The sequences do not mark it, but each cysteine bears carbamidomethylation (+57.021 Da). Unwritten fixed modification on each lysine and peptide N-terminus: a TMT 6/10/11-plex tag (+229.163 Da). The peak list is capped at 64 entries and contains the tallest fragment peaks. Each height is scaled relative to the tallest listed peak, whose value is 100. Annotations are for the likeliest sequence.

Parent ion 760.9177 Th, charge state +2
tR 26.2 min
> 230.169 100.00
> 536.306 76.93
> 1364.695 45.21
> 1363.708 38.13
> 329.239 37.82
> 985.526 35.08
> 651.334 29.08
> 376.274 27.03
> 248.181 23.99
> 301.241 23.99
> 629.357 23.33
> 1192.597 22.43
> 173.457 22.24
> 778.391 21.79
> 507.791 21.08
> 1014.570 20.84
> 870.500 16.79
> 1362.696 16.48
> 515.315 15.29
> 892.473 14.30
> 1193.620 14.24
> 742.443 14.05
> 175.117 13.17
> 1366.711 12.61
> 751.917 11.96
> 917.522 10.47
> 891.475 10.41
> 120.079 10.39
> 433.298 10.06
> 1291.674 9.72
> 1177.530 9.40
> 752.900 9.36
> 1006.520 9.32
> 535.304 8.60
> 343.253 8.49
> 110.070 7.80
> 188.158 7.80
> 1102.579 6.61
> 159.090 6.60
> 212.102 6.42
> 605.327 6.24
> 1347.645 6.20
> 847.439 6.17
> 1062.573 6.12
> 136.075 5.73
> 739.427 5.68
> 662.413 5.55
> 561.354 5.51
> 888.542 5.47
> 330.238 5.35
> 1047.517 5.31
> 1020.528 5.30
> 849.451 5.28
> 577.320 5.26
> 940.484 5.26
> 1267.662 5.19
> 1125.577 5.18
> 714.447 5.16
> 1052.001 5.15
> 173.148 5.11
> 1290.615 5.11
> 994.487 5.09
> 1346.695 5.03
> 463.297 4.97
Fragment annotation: y1 +K at 376.274, y2 +C at 536.306, y3 +N[+0.9840] at 651.334, y5 +LQ at 892.473, y6 +N at 1006.520, y7 +W at 1192.597, b1 +V at 329.239, b2 +W at 515.315, b3 +N at 629.357, b4 +L at 742.443, b5 +Q at 870.500, b6 +N[+0.9840] at 985.526, a1 at 301.241, a4 at 714.447, prec-H2O^2+ at 751.917, W immonium at 159.090, whole tag at 230.169
Leading candidate: VWNLQN[+0.9840]CK
Posterior probability: 0.99
PTMs: deamidation on N6
Elemental formula: C62[13C]8H111N15[15N]2O18S
Theoretical neutral mass: 1519.8223 Da
Mass error: -0.9 ppm
Explained intensity: 49%
Cleavages seen: 7 of 7
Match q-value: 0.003
Neutral mass: 1519.821 Da
Order not shown by the fragments: none

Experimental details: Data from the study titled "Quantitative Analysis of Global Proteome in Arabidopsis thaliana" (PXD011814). Taxon: Arabidopsis thaliana. Sample details: material: seedling. Proteolytic enzyme: trypsin. Recorded with HCD fragmentation (instrument: Q Exactive).